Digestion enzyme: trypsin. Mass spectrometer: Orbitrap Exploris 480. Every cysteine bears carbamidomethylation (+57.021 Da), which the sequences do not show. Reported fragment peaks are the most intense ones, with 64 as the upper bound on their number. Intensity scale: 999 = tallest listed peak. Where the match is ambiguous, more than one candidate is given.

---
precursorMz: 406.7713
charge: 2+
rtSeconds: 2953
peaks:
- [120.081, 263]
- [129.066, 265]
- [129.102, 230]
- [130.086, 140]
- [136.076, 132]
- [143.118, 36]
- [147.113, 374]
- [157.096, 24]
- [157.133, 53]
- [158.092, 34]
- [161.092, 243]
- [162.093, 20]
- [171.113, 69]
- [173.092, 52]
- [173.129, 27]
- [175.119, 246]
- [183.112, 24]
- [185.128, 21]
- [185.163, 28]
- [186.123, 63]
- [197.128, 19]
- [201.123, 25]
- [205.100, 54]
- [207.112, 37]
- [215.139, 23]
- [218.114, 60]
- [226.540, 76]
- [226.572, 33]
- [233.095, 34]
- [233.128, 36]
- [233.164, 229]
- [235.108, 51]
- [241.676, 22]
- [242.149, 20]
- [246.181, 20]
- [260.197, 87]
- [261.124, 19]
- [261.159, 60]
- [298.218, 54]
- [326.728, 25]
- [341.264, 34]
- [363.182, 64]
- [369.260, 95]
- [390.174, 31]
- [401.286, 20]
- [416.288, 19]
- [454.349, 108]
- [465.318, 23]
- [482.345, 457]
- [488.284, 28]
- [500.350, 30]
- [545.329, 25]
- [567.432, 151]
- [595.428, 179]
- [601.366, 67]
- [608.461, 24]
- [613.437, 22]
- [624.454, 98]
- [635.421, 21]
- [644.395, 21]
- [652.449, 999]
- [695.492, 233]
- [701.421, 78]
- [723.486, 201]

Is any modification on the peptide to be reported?
No, none to report.

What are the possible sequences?
RVIILGAA (highly likely, 95%)

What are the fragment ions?
161.092: y_2
218.114: y_3
369.260: b_3
482.345: b_4
241.676: b_4^2
595.428: b_5
298.218: b_5^2
652.449: b_6
326.728: b_6^2
723.486: b_7
465.318: b_4-NH3
233.164: b_4-NH3^2
635.421: b_6-NH3
341.264: a_3
454.349: a_4
567.432: a_5
624.454: a_6
695.492: a_7
129.066: int(GA)
143.118: int(LG-CO)
171.113: int(LG)
242.149: int(LGA)

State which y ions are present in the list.
y2 and y3.

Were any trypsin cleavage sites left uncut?
Cleavage did not occur after R1; the total is 1.

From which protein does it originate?
GTPase (Ferpe_0985, H9UC52), residues 7 to 14.

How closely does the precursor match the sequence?
The calculated m/z comes out at 406.7713, for an error of +0.1 ppm.